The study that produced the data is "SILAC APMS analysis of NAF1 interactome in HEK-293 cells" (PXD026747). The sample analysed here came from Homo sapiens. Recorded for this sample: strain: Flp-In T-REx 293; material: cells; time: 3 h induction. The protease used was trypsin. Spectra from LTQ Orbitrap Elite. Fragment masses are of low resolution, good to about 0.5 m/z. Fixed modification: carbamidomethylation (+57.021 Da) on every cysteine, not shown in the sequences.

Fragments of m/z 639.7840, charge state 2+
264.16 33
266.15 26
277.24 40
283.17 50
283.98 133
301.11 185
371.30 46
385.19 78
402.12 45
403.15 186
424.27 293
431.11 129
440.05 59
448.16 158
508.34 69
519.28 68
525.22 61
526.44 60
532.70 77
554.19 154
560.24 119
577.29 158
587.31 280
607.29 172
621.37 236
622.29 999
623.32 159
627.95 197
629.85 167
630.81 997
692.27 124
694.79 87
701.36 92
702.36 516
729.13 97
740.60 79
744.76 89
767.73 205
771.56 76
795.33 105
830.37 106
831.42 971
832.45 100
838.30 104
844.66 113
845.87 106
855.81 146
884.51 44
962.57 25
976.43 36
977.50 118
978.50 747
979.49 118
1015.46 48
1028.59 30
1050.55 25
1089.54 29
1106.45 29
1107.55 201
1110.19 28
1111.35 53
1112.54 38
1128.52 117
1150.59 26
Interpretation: GNEFEDYCLK[+4.0251], near certain, 99%
Chemical formula: C55H75[2H]4N13O20S; Intensity explained: 56%; Bond coverage: 8 of 9; Protein's organism: Homo sapiens; Observed mass: 1277.553 Da
Peak identities: 264.16 y2, 283.17 b3-H2O, 301.11 b3, 424.27 y3, 431.11 b4-NH3, 448.16 b4, 554.19 y8++, 560.24 b5-NH3, 577.29 b5, 587.31 y4, 630.81 precursor-H2O++, 692.27 b6, 702.36 y5, 831.42 y6, 832.45 y6 iso1, 838.30 b7-NH3, 978.50 y7, 979.49 y7 iso1, 1015.46 b8, 1089.54 y8-H2O, 1107.55 y8, 1111.35 b9-NH3, 1112.54 b9-NH3 iso1, 1128.52 b9